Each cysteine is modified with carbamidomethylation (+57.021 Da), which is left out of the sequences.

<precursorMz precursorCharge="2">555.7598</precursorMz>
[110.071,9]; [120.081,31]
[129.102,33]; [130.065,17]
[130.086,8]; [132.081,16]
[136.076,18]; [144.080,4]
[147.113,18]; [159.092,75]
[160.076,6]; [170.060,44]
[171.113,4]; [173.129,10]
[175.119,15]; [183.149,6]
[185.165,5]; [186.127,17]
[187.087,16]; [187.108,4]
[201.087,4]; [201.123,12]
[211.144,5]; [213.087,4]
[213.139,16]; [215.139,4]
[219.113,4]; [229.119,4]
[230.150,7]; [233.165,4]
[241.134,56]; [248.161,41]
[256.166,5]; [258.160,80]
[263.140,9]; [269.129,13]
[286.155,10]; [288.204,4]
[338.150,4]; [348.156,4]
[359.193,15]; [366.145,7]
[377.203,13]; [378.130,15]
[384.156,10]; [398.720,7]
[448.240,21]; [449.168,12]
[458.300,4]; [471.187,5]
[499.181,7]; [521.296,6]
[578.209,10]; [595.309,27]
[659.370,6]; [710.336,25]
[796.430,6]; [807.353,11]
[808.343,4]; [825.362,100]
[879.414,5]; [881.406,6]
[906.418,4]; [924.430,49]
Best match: WVDN(+0.98)FAETK [0.99]
Mods: deamidation on N4
Formula: C51H71N11O17
Precursor mass error: +1.9 ppm
Intensity explained: 61%
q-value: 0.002
Observed mass: 1109.505 Da
Interpreted peaks: 147.113 is y1, 248.161 is y2, 377.203 is y3, 448.240 is y4, 595.309 is y5, 710.336 is y6, 825.362 is y7, 924.430 is y8, 286.155 is b2, 129.102 is y1-H2O, 130.086 is y1-NH3, 230.150 is y2-H2O, 359.193 is y3-H2O, 807.353 is y7-H2O, 808.343 is y7-NH3, 906.418 is y8-H2O, 499.181 is b4-NH3, 258.160 is a2, 201.087 is int(AE), 219.113 is int(FA), 348.156 is int(FAE), 378.130 is int(DN(+0.98)F), 449.168 is int(DN(+0.98)FA), 120.081 is immonium F, 159.092 is immonium W

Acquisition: Digestion: trypsin. Instrument: Orbitrap Fusion Lumos.